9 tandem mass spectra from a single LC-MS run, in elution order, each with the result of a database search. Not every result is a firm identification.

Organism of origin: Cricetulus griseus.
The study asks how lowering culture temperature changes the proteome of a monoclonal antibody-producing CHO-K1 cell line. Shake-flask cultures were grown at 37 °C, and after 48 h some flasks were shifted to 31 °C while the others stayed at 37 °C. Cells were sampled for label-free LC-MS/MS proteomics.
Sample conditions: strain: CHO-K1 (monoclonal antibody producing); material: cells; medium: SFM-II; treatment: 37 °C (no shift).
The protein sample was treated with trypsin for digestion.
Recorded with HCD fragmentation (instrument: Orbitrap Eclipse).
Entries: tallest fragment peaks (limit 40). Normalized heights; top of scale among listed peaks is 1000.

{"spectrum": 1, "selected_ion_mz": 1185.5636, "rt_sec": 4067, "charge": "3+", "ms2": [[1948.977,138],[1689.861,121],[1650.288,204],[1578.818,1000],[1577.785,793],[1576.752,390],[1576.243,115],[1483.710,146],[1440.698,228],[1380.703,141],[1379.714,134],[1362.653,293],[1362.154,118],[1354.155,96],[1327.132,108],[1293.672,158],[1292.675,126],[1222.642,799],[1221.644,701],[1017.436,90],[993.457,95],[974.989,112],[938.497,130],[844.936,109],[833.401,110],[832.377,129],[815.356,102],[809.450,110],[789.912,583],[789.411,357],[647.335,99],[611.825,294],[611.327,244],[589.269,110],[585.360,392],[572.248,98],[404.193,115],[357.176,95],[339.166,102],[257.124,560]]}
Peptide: NAAFGQSGVANSDSNSVGN[+0.9840]AQPTSAPSVESHPVLEK
Reliability: 35%
Other possibilities: NAAFGQSGVANSDSNSVGNAQ[+0.9840]PTSAPSVESHPVLEK [20%]
The fragments leave the site open.
What each peak is (first sequence):
- 1222.642: y11 isotope
- 1221.644: y11
- 789.912: y15^2 isotope
- 257.124: b3
- 585.360: y5
- 1576.752: y32^2 isotope
- 789.411: y15^2
- 611.825: y11^2 isotope
- 1362.653: y27^2 isotope
- 611.327: y11^2
- 1293.672: y12 isotope
- 1483.710: y30^2
- 1948.977: y19
- 1379.714: y13
- 938.497: y8
- 1292.675: y12
- 1362.154: y27^2
- 1576.243: y32^2
- 404.193: b4
- 974.989: y19^2
- 589.269: b6
- 809.450: y7
- 844.936: y16-NH3^2
- 572.248: b6-NH3
- 357.176: internal PTSA

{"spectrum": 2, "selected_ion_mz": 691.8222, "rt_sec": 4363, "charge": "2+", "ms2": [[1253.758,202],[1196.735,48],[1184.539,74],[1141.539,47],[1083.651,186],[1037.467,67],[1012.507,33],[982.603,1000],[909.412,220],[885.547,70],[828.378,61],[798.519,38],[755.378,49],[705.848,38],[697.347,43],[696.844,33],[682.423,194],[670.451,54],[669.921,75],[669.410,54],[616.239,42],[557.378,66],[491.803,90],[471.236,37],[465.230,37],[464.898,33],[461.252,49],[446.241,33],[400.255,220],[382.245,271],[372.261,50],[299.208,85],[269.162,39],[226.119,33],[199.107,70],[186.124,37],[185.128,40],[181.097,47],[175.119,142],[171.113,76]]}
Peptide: PTFGAPGQSMDFK
Reliability: 70%
What each peak is:
- 909.412: y8
- 171.113: a2
- 1184.539: y11
- 199.107: b2
- 1037.467: y10
- 181.097: b2-H2O

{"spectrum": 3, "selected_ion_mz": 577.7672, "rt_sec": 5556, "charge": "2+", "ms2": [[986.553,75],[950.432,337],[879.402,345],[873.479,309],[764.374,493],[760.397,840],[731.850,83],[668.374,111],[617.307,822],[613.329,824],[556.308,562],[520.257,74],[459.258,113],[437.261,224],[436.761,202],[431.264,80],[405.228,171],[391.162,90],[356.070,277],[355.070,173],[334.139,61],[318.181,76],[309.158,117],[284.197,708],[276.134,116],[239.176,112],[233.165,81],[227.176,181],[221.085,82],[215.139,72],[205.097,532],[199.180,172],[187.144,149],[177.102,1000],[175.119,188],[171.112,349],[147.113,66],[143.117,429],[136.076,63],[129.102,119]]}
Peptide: GFADFPDMVR
Reliability: 99%
Modified residues: none | Elemental formula: C52H75N13O15S
What each peak is:
- 177.102: a2
- 617.307: y5
- 205.097: b2
- 764.374: y6
- 879.402: y7
- 950.432: y8
- 175.119: y1
- 405.228: y3
- 309.158: y5^2
- 276.134: b3
- 391.162: b4
- 520.257: y4
- 334.139: internal FAD

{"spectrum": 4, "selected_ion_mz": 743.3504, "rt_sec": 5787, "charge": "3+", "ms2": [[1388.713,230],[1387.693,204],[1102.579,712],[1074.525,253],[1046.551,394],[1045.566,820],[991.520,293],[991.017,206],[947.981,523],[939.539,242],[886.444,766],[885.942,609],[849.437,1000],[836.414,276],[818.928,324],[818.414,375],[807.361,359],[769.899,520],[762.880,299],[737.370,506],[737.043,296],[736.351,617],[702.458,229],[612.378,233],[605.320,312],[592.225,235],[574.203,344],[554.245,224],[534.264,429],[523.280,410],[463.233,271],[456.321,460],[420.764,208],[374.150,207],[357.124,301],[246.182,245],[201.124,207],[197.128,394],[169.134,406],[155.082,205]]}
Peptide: QMNMSPPPGNAGPVIMSLEEK isolated at M+1
Reliability: 60%
Other possibilities: QMNMSPPPGN[+0.9840]AGPVIMSLEEK [15%]
The extra dalton could be deamidation or an isotope peak.
What each peak is (first sequence):
- 849.437: y7
- 1045.566: y9
- 1102.579: y10
- 736.351: y6
- 769.899: y15^2
- 534.264: internal PPPGNA
- 523.280: y9^2
- 818.414: y16^2
- 574.203: b5-H2O
- 605.320: y5
- 357.124: b3-NH3
- 463.233: internal PPPGN
- 592.225: b5
- 374.150: b3

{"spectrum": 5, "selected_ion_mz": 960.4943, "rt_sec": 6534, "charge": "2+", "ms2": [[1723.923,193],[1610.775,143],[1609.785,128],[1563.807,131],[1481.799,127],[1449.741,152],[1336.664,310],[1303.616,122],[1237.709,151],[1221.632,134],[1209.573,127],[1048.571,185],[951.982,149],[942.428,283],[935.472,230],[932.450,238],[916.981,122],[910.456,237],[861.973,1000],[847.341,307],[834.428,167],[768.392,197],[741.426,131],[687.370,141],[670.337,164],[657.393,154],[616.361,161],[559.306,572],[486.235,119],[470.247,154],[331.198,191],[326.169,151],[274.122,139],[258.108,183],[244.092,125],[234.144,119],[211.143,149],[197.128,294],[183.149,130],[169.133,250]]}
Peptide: VPLC[+57.0215]IDSSNFAVVEAGLK isolated at M+1
Reliability: 90%
Modified residues: carbamidomethylation on C4 | Elemental formula: C85H139N21O27S
What each peak is:
- 1336.664: y13
- 197.128: b2
- 169.133: a2
- 910.456: y17^2
- 258.108: internal EAG
- 616.361: y6
- 470.247: b4
- 1449.741: y14
- 1610.775: y15 isotope
- 1221.632: y12
- 1609.785: y15
- 1303.616: b12

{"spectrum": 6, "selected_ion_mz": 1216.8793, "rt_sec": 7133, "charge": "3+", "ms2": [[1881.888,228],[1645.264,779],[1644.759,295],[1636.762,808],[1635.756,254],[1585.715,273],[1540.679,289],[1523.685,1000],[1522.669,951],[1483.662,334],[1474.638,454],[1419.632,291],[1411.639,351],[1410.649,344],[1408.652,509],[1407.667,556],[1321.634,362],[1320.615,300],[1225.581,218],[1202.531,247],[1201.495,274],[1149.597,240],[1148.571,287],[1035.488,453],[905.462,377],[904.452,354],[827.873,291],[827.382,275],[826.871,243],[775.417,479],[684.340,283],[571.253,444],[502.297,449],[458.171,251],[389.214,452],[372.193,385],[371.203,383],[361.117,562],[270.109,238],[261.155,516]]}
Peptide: AC[+57.0215]EPIIQNFC[+57.0215]HDVADNQIDSGDLMEC[+57.0215]LIQNK isolated at M+1
Reliability: 65%
Other possibilities: AC[+57.0215]EPIIQNFC[+57.0215]HDVADN[+0.9840]QIDSGDLMEC[+57.0215]LIQNK [5%]; AC[+57.0215]EPIIQN[+0.9840]FC[+57.0215]HDVADNQIDSGDLMEC[+57.0215]LIQNK [5%]
What each peak is (first sequence):
- 1523.685: y13 isotope
- 1522.669: y13
- 1636.762: y14 isotope
- 361.117: b3
- 1407.667: y12
- 261.155: y2
- 775.417: y6
- 1035.488: y8
- 389.214: y3
- 502.297: y4
- 571.253: b5
- 372.193: y3-NH3
- 371.203: y3-H2O
- 905.462: y7 isotope
- 904.452: y7
- 1320.615: y11
- 1148.571: y9
- 684.340: b6
- 1635.756: y14
- 458.171: b4

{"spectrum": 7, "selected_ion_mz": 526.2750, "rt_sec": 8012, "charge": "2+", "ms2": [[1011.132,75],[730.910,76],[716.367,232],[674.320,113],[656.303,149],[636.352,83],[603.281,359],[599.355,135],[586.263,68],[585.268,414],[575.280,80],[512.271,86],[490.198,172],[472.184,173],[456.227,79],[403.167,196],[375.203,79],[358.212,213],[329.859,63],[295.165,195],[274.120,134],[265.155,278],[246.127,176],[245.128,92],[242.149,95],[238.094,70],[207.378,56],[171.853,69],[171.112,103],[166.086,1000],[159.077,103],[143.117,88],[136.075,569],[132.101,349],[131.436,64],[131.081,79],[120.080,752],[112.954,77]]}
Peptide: C[+57.0215]IESLIAVF
Reliability: 99%
Modified residues: carbamidomethylation on C1 | Elemental formula: C48H78N10O14S
What each peak is:
- 166.086: y1
- 120.080: immonium F
- 585.268: b5-H2O
- 603.281: b5
- 265.155: y2
- 716.367: b6
- 403.167: b3
- 246.127: a2
- 472.184: b4-H2O
- 490.198: b4
- 274.120: b2
- 171.112: internal AV
- 143.117: internal AV-CO

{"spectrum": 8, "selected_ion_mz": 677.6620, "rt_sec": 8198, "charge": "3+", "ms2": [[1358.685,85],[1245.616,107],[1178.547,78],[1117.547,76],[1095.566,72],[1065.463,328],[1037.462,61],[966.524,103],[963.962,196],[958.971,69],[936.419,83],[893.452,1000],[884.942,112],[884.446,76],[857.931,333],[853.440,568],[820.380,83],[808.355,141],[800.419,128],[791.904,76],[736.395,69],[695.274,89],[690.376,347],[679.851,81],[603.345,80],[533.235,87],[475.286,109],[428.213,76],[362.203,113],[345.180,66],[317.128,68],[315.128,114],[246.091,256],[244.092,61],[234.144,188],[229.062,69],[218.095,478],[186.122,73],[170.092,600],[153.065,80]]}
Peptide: NMADQIIQEIYSQIQSK with a sodium ion in place of a proton (+21.982 Da); the site is not settled
Reliability: 90%
Protein: Transketolase (Tkt, G3GUU5) | Protein's organism: Cricetulus griseus
What each peak is:
- 893.452: y15^2
- 853.440: y7
- 218.095: a2
- 690.376: y6
- 857.931: y14^2
- 1065.463: b9
- 246.091: b2
- 234.144: y2
- 800.419: y13^2
- 315.128: internal ADQ
- 362.203: y3
- 884.942: y15-NH3^2
- 475.286: y4
- 1245.616: y10
- 966.524: y8
- 1358.685: y11
- 679.851: y11^2
- 603.345: y5
- 1178.547: b10
- 428.213: internal ADQI
- 791.904: y13-NH3^2
- 884.446: y15-H2O^2
- 1117.547: y9
- 229.062: b2-NH3
- 958.971: y16^2
- 736.395: y12^2
- 317.128: b3
- 345.180: y3-NH3
- 1037.462: a9
- 244.092: internal DQ

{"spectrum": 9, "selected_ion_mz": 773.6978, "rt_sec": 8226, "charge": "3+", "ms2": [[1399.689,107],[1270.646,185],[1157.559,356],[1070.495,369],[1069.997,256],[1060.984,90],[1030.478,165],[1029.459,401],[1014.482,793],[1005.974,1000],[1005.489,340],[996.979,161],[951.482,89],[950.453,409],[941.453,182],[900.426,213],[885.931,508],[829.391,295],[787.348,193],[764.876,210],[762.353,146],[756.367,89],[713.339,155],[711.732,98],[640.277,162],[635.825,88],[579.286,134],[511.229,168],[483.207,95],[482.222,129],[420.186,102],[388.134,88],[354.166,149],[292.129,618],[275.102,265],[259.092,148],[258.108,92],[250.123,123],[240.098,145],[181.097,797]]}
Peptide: YQQELEEEIKELFENFCK
Reliability: 99%
Modified residues: none | Elemental formula: C104H155N23O35S
What each peak is:
- 1005.974: y16-NH3^2
- 1014.482: y16^2
- 292.129: b2
- 885.931: y14^2
- 950.453: y15^2
- 1029.459: y8
- 1070.495: y17-NH3^2 isotope
- 1157.559: y9
- 1005.489: y16-H2O^2
- 829.391: y13^2
- 275.102: b2-NH3
- 1069.997: y17-NH3^2
- 900.426: y7
- 764.876: y12^2
- 787.348: y6
- 1270.646: y10
- 941.453: y15-H2O^2
- 511.229: y4
- 640.277: y5
- 259.092: internal EE
- 240.098: internal QE-H2O
- 579.286: y9^2
- 250.123: y2
- 1399.689: y11
- 420.186: b3
- 258.108: internal QE
- 756.367: y12-NH3^2
- 388.134: internal EEE
- 635.825: y10^2